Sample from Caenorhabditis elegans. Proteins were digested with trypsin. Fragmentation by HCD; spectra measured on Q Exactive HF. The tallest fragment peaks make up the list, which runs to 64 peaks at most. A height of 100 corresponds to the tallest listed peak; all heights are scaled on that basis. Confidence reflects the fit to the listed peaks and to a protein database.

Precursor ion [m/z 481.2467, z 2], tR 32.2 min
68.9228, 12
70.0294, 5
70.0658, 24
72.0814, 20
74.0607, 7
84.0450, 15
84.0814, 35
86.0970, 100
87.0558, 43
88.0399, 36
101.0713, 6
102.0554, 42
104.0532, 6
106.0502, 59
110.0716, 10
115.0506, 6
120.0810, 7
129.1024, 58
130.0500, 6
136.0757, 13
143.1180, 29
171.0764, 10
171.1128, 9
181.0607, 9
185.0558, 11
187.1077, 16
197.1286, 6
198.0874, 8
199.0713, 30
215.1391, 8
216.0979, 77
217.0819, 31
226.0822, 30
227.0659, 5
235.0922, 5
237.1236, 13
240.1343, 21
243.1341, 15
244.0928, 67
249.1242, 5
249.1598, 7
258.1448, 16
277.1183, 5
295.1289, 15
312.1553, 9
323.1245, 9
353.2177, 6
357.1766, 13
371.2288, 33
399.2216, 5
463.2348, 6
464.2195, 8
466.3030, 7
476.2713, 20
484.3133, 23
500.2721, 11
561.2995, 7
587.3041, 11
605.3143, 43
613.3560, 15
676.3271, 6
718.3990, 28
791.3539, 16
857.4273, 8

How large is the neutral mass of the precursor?
Neutral mass: 960.479 Da; formula: (m/z − 1.00728) × 2.

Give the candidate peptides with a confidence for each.
#1 NEIEKIES (prob. 0.99)

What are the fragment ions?
Imm-E-H2O = 84.0450; Imm-K-NH3 = 84.0814; Imm-L/I = 86.0970; a1 = 87.0558; y1-H2O = 88.0399; Imm-E = 102.0554; y1 = 106.0502; int(EI-CO) = 215.1391; a2 = 216.0979; y2-H2O = 217.0819; b2-H2O = 226.0822; b2-NH3 = 227.0659; y2 = 235.0922; int(EK-H2O) = 240.1343; int(EI) = 243.1341; b2 = 244.0928; int(EK) = 258.1448; int(IEK-H2O) = 353.2177; b3 = 357.1766; int(IEK) = 371.2288; y4 = 476.2713; int(IEKI) = 484.3133; int(EIEK) = 500.2721; y5-H2O = 587.3041; y5 = 605.3143; y6 = 718.3990